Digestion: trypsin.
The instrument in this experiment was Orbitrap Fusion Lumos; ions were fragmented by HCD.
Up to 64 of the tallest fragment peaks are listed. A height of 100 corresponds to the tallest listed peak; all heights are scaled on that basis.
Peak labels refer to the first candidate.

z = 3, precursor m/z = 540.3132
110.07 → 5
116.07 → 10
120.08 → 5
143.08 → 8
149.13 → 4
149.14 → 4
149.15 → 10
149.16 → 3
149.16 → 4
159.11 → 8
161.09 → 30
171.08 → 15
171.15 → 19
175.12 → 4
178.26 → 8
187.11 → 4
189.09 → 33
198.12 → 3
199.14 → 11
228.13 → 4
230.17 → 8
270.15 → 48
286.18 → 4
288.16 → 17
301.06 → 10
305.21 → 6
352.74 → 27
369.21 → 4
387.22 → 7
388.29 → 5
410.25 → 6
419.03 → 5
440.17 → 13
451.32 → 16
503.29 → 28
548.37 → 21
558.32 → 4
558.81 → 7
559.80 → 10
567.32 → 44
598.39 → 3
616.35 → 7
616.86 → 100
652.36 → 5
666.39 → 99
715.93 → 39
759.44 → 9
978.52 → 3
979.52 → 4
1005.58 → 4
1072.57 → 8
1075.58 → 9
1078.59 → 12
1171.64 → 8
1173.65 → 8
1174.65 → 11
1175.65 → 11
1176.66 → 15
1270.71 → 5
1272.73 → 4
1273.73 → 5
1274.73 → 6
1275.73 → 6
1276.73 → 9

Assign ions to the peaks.
159.11 is SV-CO internal, 161.09 is a2, 171.08 is b2-H2O, 171.15 is VV-CO internal, 187.11 is SV internal, 189.09 is b2, 199.14 is VV internal, 228.13 is VQ internal, 270.15 is b3-H2O, 286.18 is SVV internal, 288.16 is b3, 305.21 is tag ion, 352.74 is y3++, 369.21 is b4-H2O, 387.22 is b4, 410.25 is y4++, 451.32 is y1, 503.29 is y5++, 548.37 is y2, 558.32 is y6-H2O++, 558.81 is y6-NH3++, 567.32 is y6++, 616.86 is y7++, 666.39 is y8++, 715.93 is y9++, 759.44 is y10++, 1005.58 is y5

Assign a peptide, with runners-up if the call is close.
{"TSVVVQWDRPK[TMTpro]": 0.99}

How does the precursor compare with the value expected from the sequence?
Calculation gives m/z 540.3127, hence an error of +0.9 ppm.

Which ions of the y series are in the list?
y1, y2, y3, y4, y5, y6, y7, y8, y9 and y10.